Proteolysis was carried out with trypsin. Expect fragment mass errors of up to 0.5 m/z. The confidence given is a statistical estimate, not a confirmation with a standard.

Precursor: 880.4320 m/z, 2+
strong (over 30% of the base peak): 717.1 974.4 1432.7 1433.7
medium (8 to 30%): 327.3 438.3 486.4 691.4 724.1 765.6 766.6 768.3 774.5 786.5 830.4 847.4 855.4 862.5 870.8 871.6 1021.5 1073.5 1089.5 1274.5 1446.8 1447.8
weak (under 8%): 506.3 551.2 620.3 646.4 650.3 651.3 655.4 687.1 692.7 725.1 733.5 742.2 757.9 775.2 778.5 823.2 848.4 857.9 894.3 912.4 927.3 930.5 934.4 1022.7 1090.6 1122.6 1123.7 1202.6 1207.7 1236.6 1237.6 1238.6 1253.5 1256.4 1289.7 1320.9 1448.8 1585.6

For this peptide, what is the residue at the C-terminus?
Arginine (R).

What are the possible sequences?
EDLLSEVSGPSC[Carbamidomethyl]PLTR, probability 99%

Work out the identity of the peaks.
486.4 y(4)
646.4 y(5)
733.5 y(6)
768.3 b(7)-H2O
786.5 b(7)
830.4 y(7)
855.4 b(8)-H2O
912.4 b(9)-H2O
930.5 b(9)
974.4 y(9)
1073.5 y(10)
1202.6 y(11)
1256.4 b(12)-H2O
1274.5 b(12)
1289.7 y(12)

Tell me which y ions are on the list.
y4, y5, y6, y7, y9, y10, y11 and y12.

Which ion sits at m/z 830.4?
m/z 830.4 is y(7): the last 7 residues (PSCPLTR), charge 1+.

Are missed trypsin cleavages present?
No.

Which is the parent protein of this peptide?
Voltage-dependent T-type calcium channel subunit alpha-1G (Cacna1g, O54898, Rattus norvegicus), residues 2028 to 2043; the same sequence is also encoded elsewhere (other genes: 1).